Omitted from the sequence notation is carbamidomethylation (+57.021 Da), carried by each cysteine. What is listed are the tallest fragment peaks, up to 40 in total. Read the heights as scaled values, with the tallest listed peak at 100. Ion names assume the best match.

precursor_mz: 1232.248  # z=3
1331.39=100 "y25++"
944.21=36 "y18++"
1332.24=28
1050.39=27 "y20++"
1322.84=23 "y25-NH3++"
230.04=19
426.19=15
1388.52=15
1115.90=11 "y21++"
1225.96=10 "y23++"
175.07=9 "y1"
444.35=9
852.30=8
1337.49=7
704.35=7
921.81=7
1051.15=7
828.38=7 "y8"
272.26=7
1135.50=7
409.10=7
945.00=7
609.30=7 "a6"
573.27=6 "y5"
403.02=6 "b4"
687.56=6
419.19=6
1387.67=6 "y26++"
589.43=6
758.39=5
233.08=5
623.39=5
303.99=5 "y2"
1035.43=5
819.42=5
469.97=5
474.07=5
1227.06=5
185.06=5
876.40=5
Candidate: LSDSSFVANLPNGYMPDLQRPESSSSSPASPATER [0.90]
PTMs: none | Calculated monoisotopic mass: 3693.7217 Da | Intensity explained: 54% | Bond coverage: 11 of 34 | Protein match: Synapsin-3 (Syn3, O70441) | Protein's organism: Rattus norvegicus | Order not shown by the fragments: L1-S4, S5-N9, P11-N12, G13-Y14, P16-D17, L18-S27, P28-S30, P31-T33

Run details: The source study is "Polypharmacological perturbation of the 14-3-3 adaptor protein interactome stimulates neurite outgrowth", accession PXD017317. The sample material stems from Rattus norvegicus. Conditions of this sample: material: cortical neuron lysate; time: 7 days in vitro; extract: GST-14-3-3 epsilon pull-down. Protease for the digest: trypsin. What were the spectra measured on? Orbitrap Fusion. Low-resolution MS/MS; allow 0.5 m/z on fragment masses.